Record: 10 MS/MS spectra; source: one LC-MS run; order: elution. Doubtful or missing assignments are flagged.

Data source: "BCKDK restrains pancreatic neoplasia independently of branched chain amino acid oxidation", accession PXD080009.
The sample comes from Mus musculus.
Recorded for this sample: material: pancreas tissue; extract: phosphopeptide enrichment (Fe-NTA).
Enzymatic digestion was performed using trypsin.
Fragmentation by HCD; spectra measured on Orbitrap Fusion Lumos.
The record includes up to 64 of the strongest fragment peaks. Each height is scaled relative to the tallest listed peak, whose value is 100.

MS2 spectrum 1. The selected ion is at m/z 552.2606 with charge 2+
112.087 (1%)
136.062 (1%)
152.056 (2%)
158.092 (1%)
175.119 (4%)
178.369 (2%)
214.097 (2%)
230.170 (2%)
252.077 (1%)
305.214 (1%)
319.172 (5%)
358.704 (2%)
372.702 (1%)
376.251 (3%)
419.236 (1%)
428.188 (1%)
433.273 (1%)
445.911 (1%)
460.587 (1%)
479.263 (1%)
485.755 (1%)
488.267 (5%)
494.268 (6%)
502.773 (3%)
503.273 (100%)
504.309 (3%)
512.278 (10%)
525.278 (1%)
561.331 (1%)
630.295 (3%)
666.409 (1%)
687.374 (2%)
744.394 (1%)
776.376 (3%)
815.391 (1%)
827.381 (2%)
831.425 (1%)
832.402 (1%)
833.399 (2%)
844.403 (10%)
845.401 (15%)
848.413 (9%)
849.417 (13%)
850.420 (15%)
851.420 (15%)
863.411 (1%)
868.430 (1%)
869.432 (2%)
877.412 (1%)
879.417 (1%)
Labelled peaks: 175.12 -> y1, 319.17 -> y3, 376.25 -> b1, 433.27 -> b2, 504.31 -> b3, 561.33 -> b4, 158.09 -> y1-NH3, 630.30 -> y8-H3PO4, 687.37 -> b6-H3PO4, 744.39 -> b7-H3PO4, 831.43 -> b8-H3PO4, 503.27 -> precursor-H3PO4(2+), 112.09 -> imm. R-NH3, 305.21 -> tag ion
Peptide: [TMTpro]-AGAGGS[Phospho]GSR
Confidence: strong
Formula: C34[13C]7H72N13[15N]2O18P
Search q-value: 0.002
From protein: Keratin, type I cytoskeletal 18 (Krt18, P05784)
Order not fixed by the main ion series: G5-S6, G7-S8

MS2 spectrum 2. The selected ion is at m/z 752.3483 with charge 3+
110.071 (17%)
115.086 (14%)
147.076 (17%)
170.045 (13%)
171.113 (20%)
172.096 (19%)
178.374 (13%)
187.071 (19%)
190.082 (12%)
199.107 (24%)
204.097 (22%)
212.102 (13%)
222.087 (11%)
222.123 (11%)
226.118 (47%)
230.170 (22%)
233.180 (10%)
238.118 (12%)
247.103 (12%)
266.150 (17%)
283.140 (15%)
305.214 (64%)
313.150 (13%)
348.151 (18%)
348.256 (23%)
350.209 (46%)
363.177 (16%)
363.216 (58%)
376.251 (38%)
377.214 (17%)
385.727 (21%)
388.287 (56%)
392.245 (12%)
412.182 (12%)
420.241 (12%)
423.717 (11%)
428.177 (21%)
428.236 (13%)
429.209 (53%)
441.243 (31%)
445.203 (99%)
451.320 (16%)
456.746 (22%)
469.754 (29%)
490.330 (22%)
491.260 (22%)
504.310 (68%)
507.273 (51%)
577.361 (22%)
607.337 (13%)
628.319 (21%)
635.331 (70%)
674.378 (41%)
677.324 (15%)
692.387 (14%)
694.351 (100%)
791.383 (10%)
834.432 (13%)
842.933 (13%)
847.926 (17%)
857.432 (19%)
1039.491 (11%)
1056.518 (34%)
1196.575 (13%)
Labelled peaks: 190.08 -> y2, 247.10 -> y3, 348.15 -> y4, 445.20 -> y5, 392.25 -> b1, 507.27 -> b2, 635.33 -> b3, 1039.49 -> b7, 428.18 -> y5-NH3, 791.38 -> b5-H2O, 607.34 -> a3, 305.21 -> tag ion
Peptide: [TMTpro]-SDQSSTEDS[Phospho]GK[TMTpro]PTGGN
Confidence: weak
Also possible: [TMTpro]-SDQS[Phospho]STEDSGK[TMTpro]PTGGN - very weak; [TMTpro]-SDQSS[Phospho]TEDSGK[TMTpro]PTGGN - very weak; [TMTpro]-SDQSST[Phospho]EDSGK[TMTpro]PTGGN - very weak

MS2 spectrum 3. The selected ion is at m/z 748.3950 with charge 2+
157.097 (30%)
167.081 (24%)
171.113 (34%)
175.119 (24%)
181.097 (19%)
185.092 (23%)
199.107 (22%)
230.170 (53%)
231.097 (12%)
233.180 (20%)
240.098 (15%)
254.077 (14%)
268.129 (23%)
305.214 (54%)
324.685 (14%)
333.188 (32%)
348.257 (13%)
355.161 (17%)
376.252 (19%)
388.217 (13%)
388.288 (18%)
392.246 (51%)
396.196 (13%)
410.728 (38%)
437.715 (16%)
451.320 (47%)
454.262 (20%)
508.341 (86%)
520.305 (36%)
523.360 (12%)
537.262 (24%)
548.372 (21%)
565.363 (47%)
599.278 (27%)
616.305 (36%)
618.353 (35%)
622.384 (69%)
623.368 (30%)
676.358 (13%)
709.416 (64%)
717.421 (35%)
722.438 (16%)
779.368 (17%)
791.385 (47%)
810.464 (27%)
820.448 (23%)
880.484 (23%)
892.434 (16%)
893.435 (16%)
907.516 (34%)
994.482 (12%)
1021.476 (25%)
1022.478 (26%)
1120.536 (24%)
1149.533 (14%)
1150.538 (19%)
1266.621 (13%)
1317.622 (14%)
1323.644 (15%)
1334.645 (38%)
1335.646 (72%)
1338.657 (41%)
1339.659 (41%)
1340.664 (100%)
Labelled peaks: 175.12 -> y1, 333.19 -> y3, 616.31 -> y6, 779.37 -> y7, 1120.54 -> y11, 376.25 -> b1, 618.35 -> b4, 717.42 -> b5, 880.48 -> b6, 599.28 -> y6-NH3, 348.26 -> a1, 305.21 -> tag ion
Peptide: [TMTpro]-AGGQVYPGEASR
Confidence: very strong
Formula: C58[13C]7H103N17[15N]2O21
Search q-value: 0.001
From protein: Peroxiredoxin-4 (Prdx4, O08807)
Order not fixed by the main ion series: G2-Q4, P7-E9, A10-S11

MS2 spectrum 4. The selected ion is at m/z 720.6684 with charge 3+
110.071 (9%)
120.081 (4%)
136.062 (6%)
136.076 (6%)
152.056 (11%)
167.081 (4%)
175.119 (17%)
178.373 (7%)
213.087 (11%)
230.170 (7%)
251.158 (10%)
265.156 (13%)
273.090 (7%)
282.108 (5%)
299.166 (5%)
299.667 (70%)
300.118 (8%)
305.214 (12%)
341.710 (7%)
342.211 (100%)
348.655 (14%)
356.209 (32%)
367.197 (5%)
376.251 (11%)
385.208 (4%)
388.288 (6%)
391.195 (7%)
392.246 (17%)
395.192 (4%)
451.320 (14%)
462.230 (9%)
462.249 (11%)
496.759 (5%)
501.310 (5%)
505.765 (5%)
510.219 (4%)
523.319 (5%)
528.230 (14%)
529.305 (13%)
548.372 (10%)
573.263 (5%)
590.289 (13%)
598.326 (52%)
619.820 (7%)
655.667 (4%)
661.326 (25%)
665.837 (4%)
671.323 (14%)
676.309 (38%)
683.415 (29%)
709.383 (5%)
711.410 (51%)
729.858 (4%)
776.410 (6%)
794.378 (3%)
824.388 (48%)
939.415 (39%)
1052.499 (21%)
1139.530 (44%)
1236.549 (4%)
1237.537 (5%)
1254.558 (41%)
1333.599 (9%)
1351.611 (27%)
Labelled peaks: 175.12 -> y1, 391.20 -> y3, 462.23 -> y4, 590.29 -> y5, 661.33 -> y6, 824.39 -> y7, 939.42 -> y8, 1052.50 -> y9, 1139.53 -> y10, 392.25 -> b1, 529.31 -> b2, 265.16 -> b2(2+), 348.66 -> b3(2+), 573.26 -> y5-NH3, 1236.55 -> y11-NH3, 1333.60 -> y12-NH3, 598.33 -> b3-H3PO4, 299.67 -> b3-H3PO4(2+), 711.41 -> b4-H3PO4, 356.21 -> b4-H3PO4(2+), 501.31 -> a2, 110.07 -> imm. H, 136.08 -> imm. Y, 305.21 -> tag ion
Peptide: [TMTpro]-SHS[Phospho]LPNSLDYAQASER isolated at M+1
Confidence: strong
Formula: C82[13C]7H141N24[15N]2O34P
From protein: Regulator of microtubule dynamics protein 3 (Rmdn3, Q3UJU9)
Order not fixed by the main ion series: L4-N6, S14-E15

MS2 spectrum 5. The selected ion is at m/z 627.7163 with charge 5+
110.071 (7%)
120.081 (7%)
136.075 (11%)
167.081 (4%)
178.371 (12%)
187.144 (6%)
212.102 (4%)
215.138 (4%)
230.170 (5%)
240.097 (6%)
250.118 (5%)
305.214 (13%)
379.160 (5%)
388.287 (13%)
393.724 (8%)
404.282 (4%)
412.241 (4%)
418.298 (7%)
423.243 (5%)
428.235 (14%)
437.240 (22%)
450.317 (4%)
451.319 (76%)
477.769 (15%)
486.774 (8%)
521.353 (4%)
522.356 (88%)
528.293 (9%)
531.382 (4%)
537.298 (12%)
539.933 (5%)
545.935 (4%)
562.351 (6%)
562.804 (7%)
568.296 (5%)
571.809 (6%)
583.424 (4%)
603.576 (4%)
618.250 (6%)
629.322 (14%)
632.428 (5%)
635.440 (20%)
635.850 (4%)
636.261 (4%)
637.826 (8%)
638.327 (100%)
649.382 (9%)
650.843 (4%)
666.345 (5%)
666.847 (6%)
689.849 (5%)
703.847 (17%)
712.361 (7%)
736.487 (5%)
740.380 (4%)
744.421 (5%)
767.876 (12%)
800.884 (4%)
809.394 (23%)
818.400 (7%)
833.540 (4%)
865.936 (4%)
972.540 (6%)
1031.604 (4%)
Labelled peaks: 451.32 -> y1, 522.36 -> y2, 635.44 -> y3, 736.49 -> y4, 833.54 -> y5, 629.32 -> y8(2+), 562.35 -> b3, 649.38 -> b4, 393.72 -> b5(2+), 437.24 -> b6(2+), 972.54 -> b7, 486.77 -> b7(2+), 537.30 -> b8(2+), 638.33 -> b10(2+), 703.85 -> b11(2+), 767.88 -> b12(2+), 818.40 -> b13(2+), 1031.60 -> y7-H3PO4, 428.24 -> b6-H2O(2+), 477.77 -> b7-H2O(2+), 528.29 -> b8-H2O(2+), 571.81 -> b9-H2O(2+), 809.39 -> b13-H2O(2+), 865.94 -> b14-H2O(2+), 187.14 -> internal-TI-CO, 215.14 -> internal-TI, 110.07 -> imm. H, 305.21 -> tag ion
Peptide: [TMTpro]-SGISHSVTSDMQTIEQES[Phospho]PTLAK[TMTpro]
Confidence: moderate
Also possible: [TMTpro]-SGISHSVTSDMQT[Phospho]IEQESPTLAK[TMTpro] - very weak
From protein: ADP-ribosylation factor GTPase-activating protein 3 (Arfgap3, Q9D8S3)

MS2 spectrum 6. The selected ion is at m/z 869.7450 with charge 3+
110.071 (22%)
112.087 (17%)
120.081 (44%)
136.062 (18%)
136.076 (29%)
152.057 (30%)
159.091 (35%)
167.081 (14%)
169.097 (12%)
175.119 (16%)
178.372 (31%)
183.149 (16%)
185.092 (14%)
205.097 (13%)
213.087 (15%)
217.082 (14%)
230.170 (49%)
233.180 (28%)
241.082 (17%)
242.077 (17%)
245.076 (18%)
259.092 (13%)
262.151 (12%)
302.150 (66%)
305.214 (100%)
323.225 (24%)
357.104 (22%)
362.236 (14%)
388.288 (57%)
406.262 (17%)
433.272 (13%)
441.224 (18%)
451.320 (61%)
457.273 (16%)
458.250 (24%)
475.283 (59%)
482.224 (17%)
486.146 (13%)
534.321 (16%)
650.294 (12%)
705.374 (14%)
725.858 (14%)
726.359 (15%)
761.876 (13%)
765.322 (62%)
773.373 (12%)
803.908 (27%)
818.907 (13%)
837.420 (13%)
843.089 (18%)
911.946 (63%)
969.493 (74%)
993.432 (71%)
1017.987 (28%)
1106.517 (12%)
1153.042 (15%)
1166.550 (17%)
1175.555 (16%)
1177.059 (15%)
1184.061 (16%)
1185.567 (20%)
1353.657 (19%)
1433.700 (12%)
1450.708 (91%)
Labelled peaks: 205.10 -> y1, 302.15 -> y2, 458.25 -> y3, 773.37 -> y5, 969.49 -> y7, 1185.57 -> y9, 1353.66 -> y11, 1450.71 -> y12, 725.86 -> y12(2+), 803.91 -> y13(2+), 911.95 -> y15(2+), 1017.99 -> y17(2+), 406.26 -> b1, 441.22 -> y3-NH3, 475.28 -> b2-H3PO4, 482.22 -> internal-PPASE, 112.09 -> imm. R-NH3, 159.09 -> imm. W, 305.21 -> tag ion, 726.36 -> y12(2+) M+1
Peptide: [TMTpro]-TS[Phospho]PDSERPPASEPVWERPW
Confidence: very strong
Formula: C107[13C]7H169N28[15N]2O38P
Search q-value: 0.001
From protein: WASH complex subunit 2 (Washc2, Q6PGL7)
Order not fixed by the main ion series: P3-D4, S5-E6, P9-A10, S11-E12, P13-V14, W15-E16

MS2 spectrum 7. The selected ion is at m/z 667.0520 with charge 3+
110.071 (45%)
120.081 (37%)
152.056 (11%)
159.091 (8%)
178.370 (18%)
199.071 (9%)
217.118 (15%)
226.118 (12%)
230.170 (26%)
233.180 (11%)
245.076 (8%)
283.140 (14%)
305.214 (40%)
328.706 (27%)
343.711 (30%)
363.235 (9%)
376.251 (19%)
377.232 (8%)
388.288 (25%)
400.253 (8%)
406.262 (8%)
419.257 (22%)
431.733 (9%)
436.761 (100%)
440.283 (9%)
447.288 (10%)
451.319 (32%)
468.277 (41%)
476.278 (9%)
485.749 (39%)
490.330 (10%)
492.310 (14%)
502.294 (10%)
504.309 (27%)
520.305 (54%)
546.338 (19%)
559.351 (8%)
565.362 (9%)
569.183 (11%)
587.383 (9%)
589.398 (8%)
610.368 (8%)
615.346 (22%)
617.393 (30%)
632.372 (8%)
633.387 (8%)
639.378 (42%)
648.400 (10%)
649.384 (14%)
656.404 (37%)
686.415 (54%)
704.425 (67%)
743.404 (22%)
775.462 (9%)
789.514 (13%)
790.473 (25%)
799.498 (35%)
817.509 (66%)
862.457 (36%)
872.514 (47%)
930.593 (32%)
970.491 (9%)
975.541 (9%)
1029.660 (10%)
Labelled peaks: 217.12 -> y2, 970.49 -> y6, 485.75 -> y6(2+), 376.25 -> b1, 447.29 -> b2, 504.31 -> b3, 617.39 -> b4, 704.43 -> b5, 817.51 -> b6, 930.59 -> b7, 1029.66 -> b8, 775.46 -> y5-H3PO4, 872.51 -> y6-H3PO4, 436.76 -> y6-H3PO4(2+), 686.42 -> b5-H2O, 799.50 -> b6-H2O, 589.40 -> a4, 789.51 -> a6, 587.38 -> internal-PGK[TMTpro], 305.21 -> tag ion
Peptide: [TMTpro]-AAGISLIVPGK[TMTpro]S[Phospho]PT
Confidence: very strong
Formula: C75[13C]14H154N17[15N]4O27P
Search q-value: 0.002
From protein: Rap1 GTPase-activating protein 1 (Rap1gap, A2ALS5)
Order not fixed by the main ion series: P9-S12, P13-T14

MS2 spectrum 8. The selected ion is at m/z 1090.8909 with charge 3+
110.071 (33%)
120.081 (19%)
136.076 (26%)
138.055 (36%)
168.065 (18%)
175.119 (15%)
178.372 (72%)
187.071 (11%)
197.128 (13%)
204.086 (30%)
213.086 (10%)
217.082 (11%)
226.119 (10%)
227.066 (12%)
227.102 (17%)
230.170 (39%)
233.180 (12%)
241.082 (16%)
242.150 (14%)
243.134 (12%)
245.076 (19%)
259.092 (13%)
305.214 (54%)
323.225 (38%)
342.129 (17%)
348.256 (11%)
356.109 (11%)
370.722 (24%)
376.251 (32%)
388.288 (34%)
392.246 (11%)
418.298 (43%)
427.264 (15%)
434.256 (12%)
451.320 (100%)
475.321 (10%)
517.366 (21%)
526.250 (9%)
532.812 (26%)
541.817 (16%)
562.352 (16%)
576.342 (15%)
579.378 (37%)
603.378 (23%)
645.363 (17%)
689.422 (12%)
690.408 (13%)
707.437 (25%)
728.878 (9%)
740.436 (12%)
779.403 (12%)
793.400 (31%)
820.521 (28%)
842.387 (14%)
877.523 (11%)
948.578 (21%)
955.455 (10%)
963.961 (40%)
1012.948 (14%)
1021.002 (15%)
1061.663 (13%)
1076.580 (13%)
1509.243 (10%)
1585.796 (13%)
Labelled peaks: 451.32 -> y1, 579.38 -> y2, 707.44 -> y3, 820.52 -> y4, 948.58 -> y5, 1061.66 -> y6, 576.34 -> b2, 842.39 -> b13(2+), 1012.95 -> b16(2+), 562.35 -> y2-NH3, 689.42 -> y3-H2O, 690.41 -> y3-NH3, 645.36 -> b3-H3PO4, 1076.58 -> b8-H3PO4, 728.88 -> b12-H3PO4(2+), 1585.80 -> b13-H3PO4, 793.40 -> b13-H3PO4(2+), 963.96 -> b16-H3PO4(2+), 342.13 -> internal-PED, 526.25 -> internal-PEDLA, 120.08 -> imm. F, 305.21 -> tag ion
Peptide: [TMTpro]-RDS[Phospho]FLGGGPGPEEPEDLALQLQQK[TMTpro] isolated at M+1
Confidence: very strong
Formula: C128[13C]14H228N33[15N]4O48P
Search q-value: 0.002
From protein: BICD family-like cargo adapter 2 (Bicdl2, Q8CHW5)
Order not fixed by the main ion series: R1-D2, S3-E13, P14-D16, L17-A18

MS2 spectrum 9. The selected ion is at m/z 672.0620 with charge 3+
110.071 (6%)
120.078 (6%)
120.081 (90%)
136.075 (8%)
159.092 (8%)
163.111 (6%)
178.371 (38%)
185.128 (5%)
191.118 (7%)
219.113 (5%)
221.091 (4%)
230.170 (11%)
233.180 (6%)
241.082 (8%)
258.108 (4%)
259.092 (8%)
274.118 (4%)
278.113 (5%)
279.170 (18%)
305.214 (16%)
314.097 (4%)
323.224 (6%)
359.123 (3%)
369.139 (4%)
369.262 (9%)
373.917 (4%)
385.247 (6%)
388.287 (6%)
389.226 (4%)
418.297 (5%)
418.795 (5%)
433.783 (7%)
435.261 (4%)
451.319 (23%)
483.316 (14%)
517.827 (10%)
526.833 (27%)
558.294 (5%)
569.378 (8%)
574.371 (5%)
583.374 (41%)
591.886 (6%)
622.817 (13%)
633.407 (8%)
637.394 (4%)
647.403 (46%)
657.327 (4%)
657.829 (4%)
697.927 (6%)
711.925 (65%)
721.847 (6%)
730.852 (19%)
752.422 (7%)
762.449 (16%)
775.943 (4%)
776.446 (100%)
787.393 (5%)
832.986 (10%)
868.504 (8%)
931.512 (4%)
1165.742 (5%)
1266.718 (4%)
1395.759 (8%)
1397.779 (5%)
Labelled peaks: 279.17 -> y2, 369.26 -> b1(2+), 418.80 -> b2(2+), 483.32 -> b3(2+), 526.83 -> b4(2+), 1165.74 -> b5, 583.37 -> b5(2+), 647.40 -> b6(2+), 711.93 -> b7(2+), 776.45 -> b8(2+), 832.99 -> b9(2+), 868.50 -> b10(2+), 517.83 -> b4-H2O(2+), 574.37 -> b5-H2O(2+), 185.13 -> internal-IA, 191.12 -> internal-AF-CO, 219.11 -> internal-AF, 241.08 -> internal-EE-H2O, 258.11 -> internal-QE, 259.09 -> internal-EE, 120.08 -> imm. F, 305.21 -> tag ion
Peptide: [TMTpro]-K[TMTpro]VESLQEEIAFL
Confidence: very strong
Formula: C80[13C]14H154N16[15N]4O27
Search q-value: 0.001
From protein: Vimentin (Vim, P20152)
Order not fixed by the main ion series: F11-L12

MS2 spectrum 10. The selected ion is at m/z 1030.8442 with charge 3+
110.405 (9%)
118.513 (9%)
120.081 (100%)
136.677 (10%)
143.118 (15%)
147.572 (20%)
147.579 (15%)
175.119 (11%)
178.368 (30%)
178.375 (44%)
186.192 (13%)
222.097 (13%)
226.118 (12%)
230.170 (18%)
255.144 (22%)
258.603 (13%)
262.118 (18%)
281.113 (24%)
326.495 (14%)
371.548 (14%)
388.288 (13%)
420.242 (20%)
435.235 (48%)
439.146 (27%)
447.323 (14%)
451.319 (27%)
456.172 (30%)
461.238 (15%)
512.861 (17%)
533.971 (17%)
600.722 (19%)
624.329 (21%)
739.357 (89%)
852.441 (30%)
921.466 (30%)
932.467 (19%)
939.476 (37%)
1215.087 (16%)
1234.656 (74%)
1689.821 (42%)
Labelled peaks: 175.12 -> y1, 435.24 -> y3, 1234.66 -> y10, 1689.82 -> y14, 420.24 -> b1, 624.33 -> b3, 739.36 -> b4, 852.44 -> b5, 939.48 -> b6, 255.14 -> y2-NH3, 921.47 -> b6-H2O, 226.12 -> internal-PQ, 456.17 -> internal-PQDD, 120.08 -> imm. F
Peptide: [TMTpro]-DFGDLSFTNVPQDDPYNNLVVYPR isolated at M+1
Confidence: strong
Formula: C134[13C]7H206N32[15N]2O44
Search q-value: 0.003
From protein: Arginase-2, mitochondrial (Arg2, O08691)
Order not fixed by the main ion series: F2-G3, F7-V10, P11-D14, P15-V21, Y22-P23